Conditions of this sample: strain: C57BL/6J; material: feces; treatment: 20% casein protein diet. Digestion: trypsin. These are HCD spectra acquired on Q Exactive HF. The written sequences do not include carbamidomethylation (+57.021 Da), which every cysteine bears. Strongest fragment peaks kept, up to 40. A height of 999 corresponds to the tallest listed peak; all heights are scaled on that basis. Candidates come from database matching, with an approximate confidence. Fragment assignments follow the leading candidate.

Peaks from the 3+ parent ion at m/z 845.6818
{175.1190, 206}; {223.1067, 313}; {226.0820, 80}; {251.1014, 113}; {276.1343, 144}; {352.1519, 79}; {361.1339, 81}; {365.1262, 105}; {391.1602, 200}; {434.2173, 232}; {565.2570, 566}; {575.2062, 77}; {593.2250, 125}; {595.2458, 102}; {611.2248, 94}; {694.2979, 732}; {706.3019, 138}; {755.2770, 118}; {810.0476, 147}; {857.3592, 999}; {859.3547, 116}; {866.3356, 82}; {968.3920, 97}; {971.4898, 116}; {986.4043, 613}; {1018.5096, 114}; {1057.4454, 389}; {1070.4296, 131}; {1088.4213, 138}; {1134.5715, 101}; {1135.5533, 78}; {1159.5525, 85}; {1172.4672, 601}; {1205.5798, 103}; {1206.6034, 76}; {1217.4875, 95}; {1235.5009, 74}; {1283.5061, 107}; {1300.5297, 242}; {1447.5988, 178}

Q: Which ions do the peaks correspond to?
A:
y1 175.1190
a2 223.1067
b2 251.1014
internal FQ 276.1343
b3 352.1519
internal TGSD 361.1339
internal CGF 365.1262
b4-H2O 391.1602
y3 434.2173
y4 565.2570
b6-H2O 593.2250
b6 611.2248
y5 694.2979
b7-H2O 706.3019
y6 857.3592
b8-H2O 866.3356
y7-H2O 968.3920
y7 986.4043
y8 1057.4454
b10-H2O 1070.4296
b10 1088.4213
y9 1172.4672
b11-H2O 1217.4875
b11 1235.5009
y10-NH3 1283.5061
y10 1300.5297
y11 1447.5988

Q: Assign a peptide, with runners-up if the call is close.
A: SYTGSDICGFFQDAEYEMCVR
Confidence: 0.99

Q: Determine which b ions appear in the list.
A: b2, b3, b6, b10 and b11.

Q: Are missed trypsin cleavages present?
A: None were missed.